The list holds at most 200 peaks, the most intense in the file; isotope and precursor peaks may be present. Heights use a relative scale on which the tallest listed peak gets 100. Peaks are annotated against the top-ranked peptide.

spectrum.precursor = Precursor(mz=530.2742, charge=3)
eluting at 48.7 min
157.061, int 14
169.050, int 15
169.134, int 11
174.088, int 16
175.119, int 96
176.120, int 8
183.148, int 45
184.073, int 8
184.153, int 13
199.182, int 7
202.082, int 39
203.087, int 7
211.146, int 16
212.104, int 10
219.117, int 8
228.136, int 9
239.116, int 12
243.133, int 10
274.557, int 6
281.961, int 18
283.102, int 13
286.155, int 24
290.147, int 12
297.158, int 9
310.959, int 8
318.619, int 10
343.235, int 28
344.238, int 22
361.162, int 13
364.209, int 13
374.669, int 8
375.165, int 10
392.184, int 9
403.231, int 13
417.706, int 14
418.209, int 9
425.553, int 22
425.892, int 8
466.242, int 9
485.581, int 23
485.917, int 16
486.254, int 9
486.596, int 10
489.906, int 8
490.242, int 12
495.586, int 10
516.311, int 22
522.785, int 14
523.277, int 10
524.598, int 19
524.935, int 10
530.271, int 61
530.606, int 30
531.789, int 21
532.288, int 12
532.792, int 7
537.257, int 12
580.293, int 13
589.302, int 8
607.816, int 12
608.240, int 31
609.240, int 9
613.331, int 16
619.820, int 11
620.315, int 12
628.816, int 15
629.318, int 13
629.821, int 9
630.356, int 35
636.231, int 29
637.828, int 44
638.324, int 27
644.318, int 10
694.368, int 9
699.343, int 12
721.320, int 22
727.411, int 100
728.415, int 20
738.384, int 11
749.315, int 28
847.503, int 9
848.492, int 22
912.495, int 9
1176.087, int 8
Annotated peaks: 175.119 y1 | 290.147 y2 | 403.231 y3 | 516.311 y4 | 630.356 y5 | 727.411 y6 | 364.209 y6^2 | 589.302 y10^2 | 637.828 y11^2 | 425.553 y11^3 | 694.368 y12^2 | 202.082 b2 | 636.231 b6 | 749.315 b7 | 613.331 y5-NH3 | 580.293 y10-H2O^2 | 628.816 y11-H2O^2 | 184.073 b2-H2O | 297.158 b3-H2O | 174.088 a2 | 608.240 a6 | 524.598 precursor-NH3^3 | 530.271 precursor^3 | 183.148 internal LP-CO | 211.146 internal LP | 212.104 internal PN | 228.136 internal NL | 176.120 y1 13C | 184.153 internal LP-CO 13C | 203.087 b2 13C | 524.935 precursor-NH3^3 13C | 530.606 precursor^3 13C | 609.240 a6 13C | 629.318 y11-H2O^2 13C | 629.821 y11-H2O^2 13C2 | 638.324 y11^2 13C | 728.415 y6 13C
Best candidate: NSLPDALLPNLLDR with a potassium ion in place of a proton (+37.956 Da); the site is not settled
Match confidence: 0.90
Not ruled out: none found
Source protein: Dedicator of cytokinesis protein 7 (DOCK7, Q96N67)
Position in protein: 200-213
Organism: Homo sapiens

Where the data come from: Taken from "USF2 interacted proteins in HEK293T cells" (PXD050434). Organism of origin: Homo sapiens. Protease for the digest: trypsin. The peptide ions were fragmented by HCD; the mass spectrometer was Orbitrap Exploris 240.